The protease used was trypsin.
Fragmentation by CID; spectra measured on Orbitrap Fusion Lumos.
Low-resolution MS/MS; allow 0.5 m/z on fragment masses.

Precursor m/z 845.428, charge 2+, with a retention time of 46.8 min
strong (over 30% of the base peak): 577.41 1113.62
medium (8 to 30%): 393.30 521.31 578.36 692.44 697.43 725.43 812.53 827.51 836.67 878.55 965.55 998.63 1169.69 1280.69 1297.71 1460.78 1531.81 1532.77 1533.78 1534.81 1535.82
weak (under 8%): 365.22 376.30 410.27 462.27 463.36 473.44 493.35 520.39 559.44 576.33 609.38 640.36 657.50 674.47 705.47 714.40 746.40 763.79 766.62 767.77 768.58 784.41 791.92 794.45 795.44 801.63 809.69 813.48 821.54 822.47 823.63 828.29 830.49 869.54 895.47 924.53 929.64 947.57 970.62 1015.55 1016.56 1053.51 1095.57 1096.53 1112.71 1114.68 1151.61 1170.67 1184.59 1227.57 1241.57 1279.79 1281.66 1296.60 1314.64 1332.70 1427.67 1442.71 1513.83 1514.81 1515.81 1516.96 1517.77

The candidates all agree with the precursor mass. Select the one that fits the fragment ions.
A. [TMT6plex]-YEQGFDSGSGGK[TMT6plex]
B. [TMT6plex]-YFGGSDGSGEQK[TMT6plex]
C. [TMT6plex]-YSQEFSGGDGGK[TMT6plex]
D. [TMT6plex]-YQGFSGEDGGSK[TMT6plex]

The answer is D, [TMT6plex]-YQGFSGEDGGSK[TMT6plex].

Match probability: 0.99
Fragment matches:
a1: 365.22
y1: 376.30
b1: 393.30
y2: 463.36
a2: 493.35
y3: 520.39
b2: 521.31
y4-H2O: 559.44
y10-H2O 2+: 576.33
y4: 577.41
b3: 578.36
y5: 692.44
a4: 697.43
b4: 725.43
b5-NH3: 795.44
b5: 812.53
b5 13C: 813.48
y6: 821.54
y6 13C: 822.47
p-H2O 2+: 836.67
b6: 869.54
y7: 878.55
y8: 965.55
a7: 970.62
b7: 998.63
b8-NH3: 1096.53
y9: 1112.71
b8: 1113.62
b8 13C: 1114.68
y10: 1169.69
b10: 1227.57
y11-H2O: 1279.79
y11-NH3: 1280.69
y11-NH3 13C: 1281.66
y11: 1297.71
b11: 1314.64